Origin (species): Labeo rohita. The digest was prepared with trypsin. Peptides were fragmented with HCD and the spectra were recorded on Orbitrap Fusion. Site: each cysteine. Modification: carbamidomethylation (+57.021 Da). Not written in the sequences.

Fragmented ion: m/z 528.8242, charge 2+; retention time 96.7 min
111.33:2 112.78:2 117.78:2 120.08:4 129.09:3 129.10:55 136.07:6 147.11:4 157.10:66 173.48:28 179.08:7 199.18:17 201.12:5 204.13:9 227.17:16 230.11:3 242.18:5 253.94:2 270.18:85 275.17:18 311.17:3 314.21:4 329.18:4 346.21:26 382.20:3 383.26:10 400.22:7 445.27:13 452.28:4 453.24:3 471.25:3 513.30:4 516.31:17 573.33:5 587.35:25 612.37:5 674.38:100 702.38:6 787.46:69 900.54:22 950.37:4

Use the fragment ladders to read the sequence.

The neutral mass calculated from the precursor m/z 528.8242 and charge 2+ is 1055.634 Da.

y ions: C-terminus first, starting mass water plus a proton (19.018):
y1 147.11: +128.09 = K
y2 204.13: +57.02 = G
y3 275.17: +71.04 = A
y4 346.21: +71.04 = A
y5 445.27: +99.06 = V
y6 516.31: +71.04 = A
y7 587.35: +71.04 = A
y8 674.38: +87.03 = S
y9 787.46: +113.08 = L/I
y10 900.54: +113.08 = L/I
What remains between the final y ion and the whole peptide (MH+)? 156.10 = perhaps R, or G + V (order unknown)

Reading the b ions from the N-terminus, with a proton (1.007) as the start:
b? 157.10: +156.09 = perhaps R, or G + V (order unknown)
b? 270.18: +113.08 = L/I
b? 383.26: +113.08 = L/I
b? 612.37: +229.11 = perhaps Q + T (order unknown)

Sequence with mass gaps: (156.09 Da)LLSAAVAAGK. Each L may be isoleucine.

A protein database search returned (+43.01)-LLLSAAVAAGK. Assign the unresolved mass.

156.09 = (+43.01)-L (calculated 156.090)
Calculated mass 1055.634 Da; observed 1055.634 Da.

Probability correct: 90%
What each peak is:
147.11	y1
204.13	y2
275.17	y3
346.21	y4
445.27	y5
516.31	y6
587.35	y7
674.38	y8
787.46	y9
900.54	y10
157.10	b1
270.18	b2
383.26	b3
612.37	b6
329.18	y4-NH3
452.28	b4-H2O
129.10	a1
242.18	a2
199.18	LL-CO internal
201.12	LS internal
227.17	LL internal
230.11	SAA internal
314.21	LLS internal